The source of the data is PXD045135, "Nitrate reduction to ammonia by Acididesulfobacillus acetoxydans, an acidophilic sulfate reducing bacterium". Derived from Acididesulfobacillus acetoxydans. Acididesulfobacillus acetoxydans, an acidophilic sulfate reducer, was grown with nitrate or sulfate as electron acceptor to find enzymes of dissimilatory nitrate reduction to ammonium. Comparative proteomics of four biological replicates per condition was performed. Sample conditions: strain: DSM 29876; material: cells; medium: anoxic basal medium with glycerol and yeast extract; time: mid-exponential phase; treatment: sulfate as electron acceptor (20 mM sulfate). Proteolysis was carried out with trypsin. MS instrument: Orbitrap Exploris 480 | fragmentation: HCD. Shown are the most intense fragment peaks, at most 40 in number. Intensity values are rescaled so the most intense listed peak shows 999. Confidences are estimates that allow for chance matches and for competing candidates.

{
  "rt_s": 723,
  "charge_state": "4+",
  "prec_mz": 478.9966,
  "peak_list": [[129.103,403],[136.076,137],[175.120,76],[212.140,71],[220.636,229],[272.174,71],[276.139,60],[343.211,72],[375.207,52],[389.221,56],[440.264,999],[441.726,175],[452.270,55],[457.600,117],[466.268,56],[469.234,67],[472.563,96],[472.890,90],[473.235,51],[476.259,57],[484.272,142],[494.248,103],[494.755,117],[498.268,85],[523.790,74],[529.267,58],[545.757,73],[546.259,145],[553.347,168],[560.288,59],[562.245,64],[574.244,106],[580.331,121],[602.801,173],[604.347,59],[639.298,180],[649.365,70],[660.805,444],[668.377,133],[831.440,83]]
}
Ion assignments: y1 (175.12), y5 (604.35), y15+++ (560.29), b8++ (469.23), Imm-Y (136.08)
Ranking:
1) AYFREVGNETAAKTEAR: 0.90
Modifications: none
Chemical formula: C82H129N25O28
Calculated monoisotopic mass: 1911.9439 Da
Precursor mass error: +7.0 ppm
Bond coverage: 4 of 16
Source protein: FtsK gamma domain protein (DEACI_2087, A0A8S0X574)
Location: 270-286
Taxon: Acididesulfobacillus acetoxydans
Neutral mass: 1911.957 Da
Residues the ladder does not order: A1-Y2, F3-N8, E9-A12, K13-A16
Further peaks fit a co-eluting peptide: M(ox)KISKYDLPAPR, charge 3, m/z 478.93; its peaks: y2 (272.17), b2 (276.14), y3 (343.21), b3 (389.22), y4 (440.26), y5 (553.35), y6 (668.38), y7 (831.44)